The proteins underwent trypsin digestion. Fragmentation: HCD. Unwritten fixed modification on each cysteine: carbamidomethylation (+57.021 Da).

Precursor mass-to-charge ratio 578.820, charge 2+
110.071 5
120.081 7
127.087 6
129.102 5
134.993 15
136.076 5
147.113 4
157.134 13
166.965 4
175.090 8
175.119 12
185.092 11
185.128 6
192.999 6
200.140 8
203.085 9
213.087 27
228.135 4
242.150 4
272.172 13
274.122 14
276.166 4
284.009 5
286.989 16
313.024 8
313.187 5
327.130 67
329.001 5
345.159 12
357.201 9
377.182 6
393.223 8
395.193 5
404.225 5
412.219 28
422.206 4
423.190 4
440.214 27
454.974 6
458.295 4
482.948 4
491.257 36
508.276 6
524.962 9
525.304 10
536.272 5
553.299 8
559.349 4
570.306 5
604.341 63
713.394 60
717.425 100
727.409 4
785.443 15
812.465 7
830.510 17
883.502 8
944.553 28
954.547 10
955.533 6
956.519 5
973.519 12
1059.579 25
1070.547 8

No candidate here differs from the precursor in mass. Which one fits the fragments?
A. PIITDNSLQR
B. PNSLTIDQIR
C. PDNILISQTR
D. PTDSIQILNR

Answer: C, PDNILISQTR.

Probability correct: 0.99
Fragment ions: 175.12 (y1), 185.09 (a2), 200.14 (internal NI-CO), 213.09 (b2), 228.14 (internal NI), 276.17 (y2), 327.13 (b3), 404.23 (y3), 412.22 (a4), 422.21 (b4-H2O), 423.19 (b4-NH3), 440.21 (b4), 491.26 (y4), 525.30 (a5), 536.27 (b5-NH3), 553.30 (b5), 570.31 (prec-NH3(2+)), 604.34 (y5), 717.43 (y6), 830.51 (y7), 944.55 (y8), 1059.58 (y9)